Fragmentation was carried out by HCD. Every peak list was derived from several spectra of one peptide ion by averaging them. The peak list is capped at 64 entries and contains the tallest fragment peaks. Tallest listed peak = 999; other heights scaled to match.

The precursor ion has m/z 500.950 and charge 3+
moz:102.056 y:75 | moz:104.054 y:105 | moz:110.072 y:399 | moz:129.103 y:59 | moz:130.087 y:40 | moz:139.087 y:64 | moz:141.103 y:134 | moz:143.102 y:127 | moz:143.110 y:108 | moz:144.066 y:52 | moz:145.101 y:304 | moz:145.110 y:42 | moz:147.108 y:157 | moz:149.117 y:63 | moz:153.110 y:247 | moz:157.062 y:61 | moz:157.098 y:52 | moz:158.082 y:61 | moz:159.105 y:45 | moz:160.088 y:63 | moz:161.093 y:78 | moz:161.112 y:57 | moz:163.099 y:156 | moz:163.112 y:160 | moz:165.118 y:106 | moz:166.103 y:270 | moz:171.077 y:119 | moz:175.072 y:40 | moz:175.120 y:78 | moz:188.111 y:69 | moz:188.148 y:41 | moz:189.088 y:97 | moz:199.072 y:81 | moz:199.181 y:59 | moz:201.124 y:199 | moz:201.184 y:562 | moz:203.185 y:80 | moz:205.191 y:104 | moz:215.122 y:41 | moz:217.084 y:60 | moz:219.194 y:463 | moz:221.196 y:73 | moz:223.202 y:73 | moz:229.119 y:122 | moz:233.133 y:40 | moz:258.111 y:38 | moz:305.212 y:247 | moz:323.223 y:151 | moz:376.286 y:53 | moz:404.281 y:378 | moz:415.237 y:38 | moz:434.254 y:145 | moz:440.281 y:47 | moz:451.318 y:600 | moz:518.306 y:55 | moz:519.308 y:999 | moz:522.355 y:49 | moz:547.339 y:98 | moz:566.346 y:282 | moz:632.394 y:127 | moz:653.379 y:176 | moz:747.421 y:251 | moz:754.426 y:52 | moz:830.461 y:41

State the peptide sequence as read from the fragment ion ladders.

The precursor at m/z 500.950, charge 3+, has a neutral mass of 1499.828 Da.

Take water plus a proton (19.018) as the start and read the y series from the C-terminus:
y1 451.318: +432.300 = K(+304.21)
y2 566.346: +115.028 = D
y3 653.379: +87.033 = S
y4 754.426: +101.047 = T
What is left from the last y ion to MH+: 746.41 = a gap, left open

Starting from a proton (1.007), the b series reads from the N-terminus:
b1 404.281: +403.274 = V with the terminal +304.21
b2 519.308: +115.027 = D
b3 632.394: +113.086 = L/I
b4 747.421: +115.027 = D

Assigned peptide (+304.21)-VDIDTSDK(+304.21), theoretical mass 1499.829 Da. Telling L from I takes more than these masses.

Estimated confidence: secure
Fragment ions: 451.318: y1, 566.346: y2, 653.379: y3, 754.426: y4, 404.281: b1, 519.308: b2, 632.394: b3, 747.421: b4, 830.461: b5-H2O, 376.286: a1, 305.212: whole tag